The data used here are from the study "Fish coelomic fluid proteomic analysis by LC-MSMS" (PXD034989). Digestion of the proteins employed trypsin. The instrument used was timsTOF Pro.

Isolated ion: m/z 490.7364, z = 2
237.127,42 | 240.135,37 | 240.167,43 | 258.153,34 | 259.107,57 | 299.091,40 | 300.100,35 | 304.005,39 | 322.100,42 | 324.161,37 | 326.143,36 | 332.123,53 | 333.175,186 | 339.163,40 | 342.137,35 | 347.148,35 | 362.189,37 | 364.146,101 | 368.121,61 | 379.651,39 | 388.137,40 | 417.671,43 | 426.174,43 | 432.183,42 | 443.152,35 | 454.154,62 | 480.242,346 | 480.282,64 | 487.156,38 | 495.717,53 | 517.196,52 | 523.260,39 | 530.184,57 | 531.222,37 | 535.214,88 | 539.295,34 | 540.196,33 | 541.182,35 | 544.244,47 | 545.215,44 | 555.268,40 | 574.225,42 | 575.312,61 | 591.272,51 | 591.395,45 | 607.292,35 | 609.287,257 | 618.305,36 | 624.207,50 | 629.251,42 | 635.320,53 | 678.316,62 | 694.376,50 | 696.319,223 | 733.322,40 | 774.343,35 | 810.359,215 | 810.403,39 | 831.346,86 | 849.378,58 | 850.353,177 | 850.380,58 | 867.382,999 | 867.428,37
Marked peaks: 333.175 y3+, 364.146 internal-SEF, 480.242 y4+, 591.272 y5-H2O+, 609.287 y5+, 678.316 y6-H2O+, 696.319 y6+, 810.359 y7+, 849.378 y8-H2O+, 850.353 y8-NH3+, 850.380 y8-H2O+ isotope, 867.382 y8+
Suggested sequence: LGNSEFGEK
Certainty: 0.99
Mass error: -2.9 ppm
Share of listed intensity explained: 54%
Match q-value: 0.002
From protein: Apolipoprotein C-I (apoc1, A0A6P6R602)
Residues: 55-63